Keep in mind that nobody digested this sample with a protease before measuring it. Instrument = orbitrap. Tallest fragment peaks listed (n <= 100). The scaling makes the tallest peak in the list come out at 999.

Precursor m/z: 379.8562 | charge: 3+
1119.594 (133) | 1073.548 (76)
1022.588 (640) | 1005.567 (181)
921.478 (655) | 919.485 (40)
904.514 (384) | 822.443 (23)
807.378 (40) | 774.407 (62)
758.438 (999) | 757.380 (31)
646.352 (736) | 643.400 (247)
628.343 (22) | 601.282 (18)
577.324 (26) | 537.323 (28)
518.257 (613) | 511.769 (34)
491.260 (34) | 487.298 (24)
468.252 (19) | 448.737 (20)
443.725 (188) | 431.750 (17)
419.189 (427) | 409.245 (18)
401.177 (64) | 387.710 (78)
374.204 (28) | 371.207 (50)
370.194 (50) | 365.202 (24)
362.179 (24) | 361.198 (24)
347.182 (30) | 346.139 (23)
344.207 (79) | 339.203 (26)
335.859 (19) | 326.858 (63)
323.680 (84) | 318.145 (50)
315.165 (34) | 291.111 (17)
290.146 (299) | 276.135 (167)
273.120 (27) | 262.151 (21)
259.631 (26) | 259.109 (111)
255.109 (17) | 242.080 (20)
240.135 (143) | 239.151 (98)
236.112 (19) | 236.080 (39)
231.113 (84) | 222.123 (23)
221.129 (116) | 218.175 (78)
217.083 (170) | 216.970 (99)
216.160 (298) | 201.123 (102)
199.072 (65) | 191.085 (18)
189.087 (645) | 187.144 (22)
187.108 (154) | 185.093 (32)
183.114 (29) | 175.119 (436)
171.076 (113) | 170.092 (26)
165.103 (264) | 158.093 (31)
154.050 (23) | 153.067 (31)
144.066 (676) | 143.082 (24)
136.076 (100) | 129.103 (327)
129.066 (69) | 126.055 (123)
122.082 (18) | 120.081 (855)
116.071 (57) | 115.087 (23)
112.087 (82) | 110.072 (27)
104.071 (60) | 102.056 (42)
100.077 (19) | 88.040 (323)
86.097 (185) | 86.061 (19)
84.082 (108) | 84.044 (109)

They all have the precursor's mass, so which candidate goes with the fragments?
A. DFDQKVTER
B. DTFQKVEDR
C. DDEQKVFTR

B
Ion types: b and y; matched: 2 for A, 12 for B and 2 for C.

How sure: 0.99
Peak annotations: y1 (175.119); y2 (290.146); y3 (419.189); y4 (518.257); y4++ (259.631); y5 (646.352); y5++ (323.680); y6 (774.407); y6++ (387.710); y7 (921.478); y8++ (511.769); b2 (217.083); y1-NH3 (158.093); y2-NH3 (273.120); y3-H2O (401.177); y5-H2O (628.343); y5-NH3++ (315.165); y6-NH3 (757.380); b2-H2O (199.072); b3-H2O (346.139); a1 (88.040); a2 (189.087); internal-FQ (276.135); Imm-E-H2O (84.044); Imm-K-NH3 (84.082); Imm-E (102.056); Imm-R-NH3 (112.087); Imm-F (120.081)